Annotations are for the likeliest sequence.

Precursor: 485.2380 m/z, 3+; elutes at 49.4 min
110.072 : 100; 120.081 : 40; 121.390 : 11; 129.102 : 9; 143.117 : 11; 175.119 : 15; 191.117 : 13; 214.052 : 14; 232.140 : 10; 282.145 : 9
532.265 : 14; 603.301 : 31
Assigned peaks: 175.12 = y1 | 232.14 = y2 | 532.27 = y4 | 603.30 = y5 | 282.15 = b3 | 110.07 = imm H | 120.08 = imm F
Peptide matches: {"[-17.0265]-QAVVAFDHAYHGR": "high"}
Mods: cyclisation to pyroglutamate on the N-terminus
Molecular formula: C66H92N20O18
Theoretical neutral mass: 1452.6898 Da
Bonds covered: 5 of 12
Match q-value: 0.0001
Residues the ladder does not order: Q1-V3, V4-H8, Y10-H11

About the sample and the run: Source species: Microbacterium sp. LEw-1055. Sample conditions: strain: Viu22. The proteins had been digested by trypsin. Instrument used: Q Exactive HF.